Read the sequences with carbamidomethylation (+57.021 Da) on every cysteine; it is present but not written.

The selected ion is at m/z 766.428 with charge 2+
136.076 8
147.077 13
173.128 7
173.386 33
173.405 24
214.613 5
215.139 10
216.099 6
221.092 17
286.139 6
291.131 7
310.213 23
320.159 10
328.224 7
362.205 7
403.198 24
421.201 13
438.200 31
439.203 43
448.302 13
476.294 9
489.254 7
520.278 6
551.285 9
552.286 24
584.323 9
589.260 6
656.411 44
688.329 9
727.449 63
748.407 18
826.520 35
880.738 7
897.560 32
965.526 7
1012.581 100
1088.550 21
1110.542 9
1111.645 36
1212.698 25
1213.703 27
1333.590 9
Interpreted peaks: 656.411 [y6] | 727.449 [y7] | 826.520 [y8] | 897.560 [y9] | 1012.581 [y10] | 1111.645 [y11] | 1212.698 [y12] | 221.092 [b2] | 320.159 [b3] | 421.201 [b4] | 520.278 [b5] | 403.198 [b4-H2O] | 688.329 [b7-H2O] | 215.139 [internal-LT] | 286.139 [internal-VN[Deamidated]A] | 136.076 [imm Y] | 1213.703 [y12 isotope]
Peptide matches:
- YGVTVN[Deamidated]AVAPVALTR (prob. 0.99)
PTMs: deamidation on N6
Formula: C69H114N18O21
Calculated monoisotopic mass: 1530.8406 Da
Share of listed intensity explained: 57%
Bond coverage: 8 of 14
Protein's organism: Ferrimicrobium acidiphilum
Observed mass: 1530.841 Da
Order not fixed by the main ion series: Y1-G2, P10-R15

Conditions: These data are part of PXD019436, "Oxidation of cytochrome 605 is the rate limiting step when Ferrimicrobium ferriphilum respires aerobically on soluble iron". Organism: Ferrimicrobium acidiphilum DSM 19497. Conditions of this sample: run type: fraction series; strain: DSM 19497; material: cells; fraction: basic reverse phase fraction 11. The digesting enzyme was trypsin. Instrument: Orbitrap Fusion, HCD.